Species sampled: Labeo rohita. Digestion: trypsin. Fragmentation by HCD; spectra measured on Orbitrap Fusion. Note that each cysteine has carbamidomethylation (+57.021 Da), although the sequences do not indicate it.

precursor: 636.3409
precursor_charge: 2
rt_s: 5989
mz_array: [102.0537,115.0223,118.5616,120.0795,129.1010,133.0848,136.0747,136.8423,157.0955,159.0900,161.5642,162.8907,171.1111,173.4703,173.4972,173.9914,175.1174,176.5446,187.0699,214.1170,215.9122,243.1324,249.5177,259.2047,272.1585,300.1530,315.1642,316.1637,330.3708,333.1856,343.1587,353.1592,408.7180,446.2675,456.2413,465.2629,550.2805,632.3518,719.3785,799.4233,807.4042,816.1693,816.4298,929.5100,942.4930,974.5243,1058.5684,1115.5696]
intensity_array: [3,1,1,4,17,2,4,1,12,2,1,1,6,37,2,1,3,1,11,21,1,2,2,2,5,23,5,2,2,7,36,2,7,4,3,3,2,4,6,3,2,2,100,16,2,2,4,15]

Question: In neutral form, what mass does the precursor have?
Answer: Subtract 1.00728 from the m/z and multiply the result by 2: 1270.667 Da.

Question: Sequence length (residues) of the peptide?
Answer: 11 residues.

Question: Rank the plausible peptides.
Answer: (+43.01)-LGELPSWLGTR, 85%

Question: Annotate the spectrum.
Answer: E immonium at 102.0537 | a1 at 129.1010 | b1 at 157.0955 | W immonium at 159.0900 | int LG at 171.1111 | y1 at 175.1174 | int GE at 187.0699 | b2 at 214.1170 | int EL at 243.1324 | int LGT at 272.1585 | int GEL at 300.1530 | a3 at 315.1642 | y3 at 333.1856 | b3 at 343.1587 | y7^2+ at 408.7180 | y4 at 446.2675 | b4 at 456.2413 | y8^2+ at 465.2629 | y5 at 632.3518 | y6 at 719.3785 | y7 at 816.4298 | y8 at 929.5100 | y10 at 1115.5696

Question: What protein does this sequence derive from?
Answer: ATP synthase subunit mitochondrial-like protein (ROHU_013509, A0A498M8D4), residues 18 to 28.

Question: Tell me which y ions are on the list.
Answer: y1, y3, y4, y5, y6, y7, y8 and y10.

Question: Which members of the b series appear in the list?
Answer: b1, b2, b3 and b4.

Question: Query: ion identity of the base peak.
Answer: Peak m/z 816.4298 -> y7: the last 7 residues (PSWLGTR), charge 1+.